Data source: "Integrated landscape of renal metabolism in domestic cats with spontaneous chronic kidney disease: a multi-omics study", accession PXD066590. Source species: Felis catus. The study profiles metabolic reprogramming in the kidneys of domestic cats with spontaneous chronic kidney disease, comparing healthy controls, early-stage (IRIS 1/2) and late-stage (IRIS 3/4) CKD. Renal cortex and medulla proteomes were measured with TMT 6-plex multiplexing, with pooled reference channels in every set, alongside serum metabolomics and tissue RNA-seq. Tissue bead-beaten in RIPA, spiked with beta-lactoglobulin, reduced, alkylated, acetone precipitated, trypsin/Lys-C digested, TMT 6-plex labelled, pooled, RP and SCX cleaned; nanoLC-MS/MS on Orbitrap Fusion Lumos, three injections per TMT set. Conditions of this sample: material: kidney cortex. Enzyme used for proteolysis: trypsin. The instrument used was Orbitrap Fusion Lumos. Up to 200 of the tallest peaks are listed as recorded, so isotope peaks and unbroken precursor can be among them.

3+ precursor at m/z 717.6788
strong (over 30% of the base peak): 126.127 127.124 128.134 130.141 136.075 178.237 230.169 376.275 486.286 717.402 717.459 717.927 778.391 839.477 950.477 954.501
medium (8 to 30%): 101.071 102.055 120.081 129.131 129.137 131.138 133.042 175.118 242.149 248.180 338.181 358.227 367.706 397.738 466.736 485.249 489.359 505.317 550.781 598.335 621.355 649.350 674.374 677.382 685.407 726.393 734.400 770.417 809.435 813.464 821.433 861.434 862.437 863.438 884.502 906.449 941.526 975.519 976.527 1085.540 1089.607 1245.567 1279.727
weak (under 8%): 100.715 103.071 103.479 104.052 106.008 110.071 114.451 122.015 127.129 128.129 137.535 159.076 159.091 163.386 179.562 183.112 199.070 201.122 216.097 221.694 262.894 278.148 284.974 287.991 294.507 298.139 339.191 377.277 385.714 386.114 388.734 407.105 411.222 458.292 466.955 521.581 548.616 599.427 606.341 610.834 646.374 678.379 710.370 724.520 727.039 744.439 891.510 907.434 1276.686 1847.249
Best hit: [+229.1629]-QQYEQC[+57.0215]MDLQLFYR (confident)
Calculated monoisotopic mass: 2150.0128 Da | Matched intensity: 44% | Backbone bonds with an ion: 13 of 13 | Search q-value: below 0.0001 | Source protein: Spectrin alpha, non-erythrocytic 1 (SPTAN1, A0ABI8AFI9) | Neutral mass: 2150.015 Da
Fragment ions: immonium Q 101.071 | immonium E 102.055 | immonium M 104.052 | immonium F 120.081 | reporter ion 126.127 | reporter ion 127.124 | reporter ion 127.129 | reporter ion 128.129 | reporter ion 128.134 | reporter ion 129.131 | reporter ion 129.137 | reporter ion 130.141 | reporter ion 131.138 | immonium C(cam) 133.042 | immonium Y 136.075 | y_1 175.118 | cleaved tag 230.169 | y_2 338.181 | b_1 358.227 | int. C[+57.0215]MD 407.105 | a_2 458.292 | y_3 485.249 | b_2 486.286 | y_4 598.335 | a_3 621.355 | b_3 649.350 | y_5 726.393 | b_4 778.391 | y_6 839.477 | b_5 906.449 | y_7 954.501 | y_8 1085.540 | y_9 1245.567